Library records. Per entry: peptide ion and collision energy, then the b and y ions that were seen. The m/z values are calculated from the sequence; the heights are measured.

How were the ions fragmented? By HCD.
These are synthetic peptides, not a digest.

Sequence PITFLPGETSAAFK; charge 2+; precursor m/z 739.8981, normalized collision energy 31
147.113 <79> <y1>
211.144 <308> <b2>
294.181 <133> <y2>
312.192 <250> <b3>
365.218 <29> <y3>
436.255 <29> <y4>
454.230 <22> <y9^2+>
459.260 <289> <b4>
510.772 <21> <y10^2+>
523.287 <36> <y5>
572.344 <119> <b5>
584.306 <21> <y11^2+>
624.335 <46> <y6>
810.399 <49> <y8>
855.461 <37> <b8>
907.452 <999> <y9>
1020.536 <126> <y10>
1167.604 <95> <y11>
1268.652 <218> <y12>

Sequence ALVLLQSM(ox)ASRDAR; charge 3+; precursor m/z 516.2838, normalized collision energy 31
175.119 <203> <y1>
181.095 <18> <y3^2+>
185.128 <889> <b2>
246.156 <968> <y2>
284.197 <406> <b3>
338.180 <20> <y6^2+>
397.281 <111> <b4>
411.698 <39> <y7^2+>
455.214 <245> <y8^2+>
519.243 <442> <y9^2+>
575.785 <894> <y10^2+>
593.834 <26> <b11^2+>
632.327 <999> <y11^2+>
651.348 <43> <b12^2+>
675.353 <44> <y6>
681.862 <850> <y12^2+>
738.404 <40> <y13^2+>
822.389 <24> <y7>

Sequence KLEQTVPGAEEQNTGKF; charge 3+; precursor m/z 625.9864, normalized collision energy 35
166.086 <524> <y1>
242.186 <113> <b2>
250.147 <16> <b4^2+>
283.650 <18> <y5^2+>
294.181 <227> <y2>
300.671 <66> <b5^2+>
351.203 <317> <y3>
371.229 <150> <b3>
452.250 <210> <y4>
499.287 <228> <b4>
527.282 <23> <b10^2+>
566.293 <315> <y5>
589.278 <812> <y11^2+>
600.335 <698> <b5>
694.352 <195> <y6>
699.404 <999> <b6>
823.394 <315> <y7>
853.478 <188> <b8>
924.515 <125> <b9>
952.437 <175> <y8>
1023.474 <92> <y9>
1053.557 <73> <b10>
1080.496 <280> <y10>
1177.548 <398> <y11>

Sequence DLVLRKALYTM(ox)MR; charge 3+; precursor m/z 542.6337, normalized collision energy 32
175.119 <167> <y1>
227.101 <140> <y3^2+>
229.118 <846> <b2>
328.187 <153> <b3>
359.157 <66> <y5^2+>
398.756 <149> <b7^2+>
453.195 <151> <y3>
455.298 <97> <b8^2+>
554.242 <460> <y4>
593.315 <89> <y9^2+>
597.372 <60> <b5>
649.857 <553> <y10^2+>
699.391 <999> <y11^2+>
717.306 <345> <y5>
725.467 <119> <b6>
755.933 <22> <y12^2+>
796.504 <114> <b7>
830.390 <97> <y6>
901.427 <50> <y7>
909.588 <56> <b8>
1029.522 <23> <y8>

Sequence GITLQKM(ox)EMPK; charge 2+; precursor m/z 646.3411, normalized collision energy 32
147.113 <118> <y1>
171.113 <322> <b2>
244.166 <999> <y2>
272.160 <444> <b3>
375.206 <154> <y3>
385.245 <65> <b4>
390.193 <8> <y6^2+>
394.720 <12> <b7^2+>
454.222 <48> <y7^2+>
459.242 <31> <b8^2+>
504.249 <60> <y4>
510.764 <167> <y8^2+>
513.303 <43> <b5>
561.288 <375> <y9^2+>
573.288 <6> <b10^2+>
617.830 <24> <y10^2+>
641.398 <21> <b6>
651.284 <139> <y5>
779.379 <240> <y6>
788.433 <28> <b7>
907.438 <252> <y7>
917.476 <118> <b8>
1020.522 <144> <y8>
1048.517 <111> <b9>
1121.569 <147> <y9>

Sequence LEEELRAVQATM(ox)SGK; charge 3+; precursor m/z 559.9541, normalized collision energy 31
147.113 <90> <y1>
204.134 <54> <y2>
243.134 <632> <b2>
291.166 <113> <y3>
372.177 <16> <b3>
385.706 <19> <b6^2+>
421.224 <26> <b7^2+>
438.202 <21> <y4>
532.779 <45> <y10^2+>
539.249 <68> <y5>
589.322 <203> <y11^2+>
610.286 <93> <y6>
653.843 <163> <y12^2+>
694.348 <58> <b12^2+>
718.364 <999> <y13^2+>
738.345 <82> <y7>
782.885 <498> <y14^2+>
841.441 <24> <b7>
908.451 <18> <y9>
940.510 <39> <b8>

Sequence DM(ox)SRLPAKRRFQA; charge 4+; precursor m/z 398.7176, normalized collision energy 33
218.114 <6> <y2>
253.605 <59> <b4^2+>
263.070 <26> <b2>
310.147 <6> <b5^2+>
325.195 <91> <y8^3+>
403.243 <97> <y6^2+>
414.923 <122> <y10^3+>
438.762 <272> <y7^2+>
443.934 <843> <y11^3+>
487.288 <999> <y8^2+>
492.945 <125> <y12^3+>
506.203 <84> <b4>
521.283 <13> <y4>
543.830 <96> <y9^2+>
619.287 <10> <b5>

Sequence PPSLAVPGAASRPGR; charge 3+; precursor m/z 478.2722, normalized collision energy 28
175.119 <20> <y1>
195.113 <49> <b2>
282.145 <43> <b3>
322.185 <8> <y6^2+>
329.193 <50> <y3>
386.215 <14> <y8^2+>
395.229 <32> <b4>
434.741 <606> <y9^2+>
466.266 <48> <b5>
484.275 <210> <y10^2+>
519.794 <398> <y11^2+>
552.812 <16> <b12^2+>
565.334 <57> <b6>
572.326 <8> <y5>
576.336 <357> <y12^2+>
619.852 <794> <y13^2+>
629.849 <14> <b14^2+>
668.378 <999> <y14^2+>
719.409 <19> <b8>
771.422 <13> <y8>
790.446 <6> <b9>
868.475 <196> <y9>
967.543 <15> <y10>

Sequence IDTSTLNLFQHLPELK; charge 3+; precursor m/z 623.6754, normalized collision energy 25
147.113 <108> <y1>
229.118 <539> <b2>
260.197 <191> <y2>
330.166 <94> <b3>
486.292 <352> <y4>
506.285 <50> <y8^2+>
599.376 <39> <y5>
619.848 <100> <y10^2+>
631.330 <22> <b6>
676.390 <135> <y11^2+>
726.914 <385> <y12^2+>
736.435 <73> <y6>
770.430 <294> <y13^2+>
805.415 <26> <b14^2+>
820.954 <914> <y14^2+>
864.494 <58> <y7>
878.467 <999> <y15^2+>
1011.562 <61> <y8>
1270.643 <58> <b11>

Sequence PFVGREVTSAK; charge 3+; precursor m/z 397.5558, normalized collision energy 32
147.113 <285> <y1>
218.150 <93> <y2>
245.128 <135> <b2>
305.182 <68> <y3>
343.685 <21> <b6^2+>
344.197 <29> <b3>
393.219 <30> <b7^2+>
406.230 <53> <y4>
424.235 <123> <y8^2+>
443.743 <40> <b8^2+>
473.769 <663> <y9^2+>
487.259 <17> <b9^2+>
505.298 <19> <y5>
547.304 <999> <y10^2+>
634.341 <18> <y6>
686.362 <12> <b6>
785.430 <20> <b7>
790.442 <20> <y7>
847.463 <56> <y8>
886.478 <11> <b8>
946.532 <15> <y9>
973.510 <21> <b9>

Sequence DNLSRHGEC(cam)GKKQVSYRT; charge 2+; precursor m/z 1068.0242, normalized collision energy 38
230.077 <357> <b2>
343.161 <104> <b3>
439.230 <93> <y3>
526.262 <190> <y4>
586.294 <300> <b5>
691.833 <141> <b12^2+>
753.389 <101> <y6>
755.863 <170> <b13^2+>
775.381 <129> <y13^2+>
805.397 <168> <b14^2+>
909.417 <158> <b8>
1008.495 <240> <b17^2+>
1010.511 <999> <y17^2+>
1066.600 <143> <y9>
1226.631 <124> <y10>